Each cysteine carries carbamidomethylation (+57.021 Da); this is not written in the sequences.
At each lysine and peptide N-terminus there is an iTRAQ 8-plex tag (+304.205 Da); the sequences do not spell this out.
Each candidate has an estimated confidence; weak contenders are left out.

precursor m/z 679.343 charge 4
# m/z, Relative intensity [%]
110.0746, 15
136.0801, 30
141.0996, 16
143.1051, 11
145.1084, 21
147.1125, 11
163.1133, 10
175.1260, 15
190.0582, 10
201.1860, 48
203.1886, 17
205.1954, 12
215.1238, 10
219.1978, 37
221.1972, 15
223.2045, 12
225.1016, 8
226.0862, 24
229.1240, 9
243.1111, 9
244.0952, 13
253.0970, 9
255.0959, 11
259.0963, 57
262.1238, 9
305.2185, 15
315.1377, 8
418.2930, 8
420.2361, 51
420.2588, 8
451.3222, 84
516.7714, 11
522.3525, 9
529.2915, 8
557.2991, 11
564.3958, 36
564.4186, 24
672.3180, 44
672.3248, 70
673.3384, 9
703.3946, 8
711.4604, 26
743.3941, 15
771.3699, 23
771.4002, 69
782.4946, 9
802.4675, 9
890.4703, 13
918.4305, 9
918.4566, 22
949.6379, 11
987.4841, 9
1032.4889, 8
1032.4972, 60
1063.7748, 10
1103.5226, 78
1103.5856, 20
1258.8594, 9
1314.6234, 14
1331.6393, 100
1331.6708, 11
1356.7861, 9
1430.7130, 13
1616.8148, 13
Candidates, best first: {"DHDVFNALDVMQNEAFLK": 0.99}
Elemental formula: C107[13C]14H188N30[15N]2O36S
Theoretical neutral mass: 2713.3995 Da
Explained intensity: 48%
Cleavages seen: 13 of 17
Observed mass: 2713.343 Da
Fragment assignments: 420.2361 -> b1, 451.3222 -> y1, 529.2915 -> a2, 557.2991 -> b2, 564.3958 -> y2, 672.3248 -> b3, 711.4604 -> y3, 743.3941 -> a4, 771.4002 -> b4, 782.4946 -> y4, 890.4703 -> y13-NH3(2+), 918.4566 -> b5, 1032.4972 -> b6, 1103.5226 -> b7, 1314.6234 -> b9-NH3, 1331.6393 -> b9, 1430.7130 -> b10

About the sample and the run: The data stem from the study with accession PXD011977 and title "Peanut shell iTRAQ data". organism=Arachis hypogaea. The sample: run type: fraction series; material: shell; extract: high-pH reversed-phase peptide fraction; itraq channels: mixed treatment conditions. Peptides were generated by digestion with trypsin. Data acquired on TripleTOF 5600.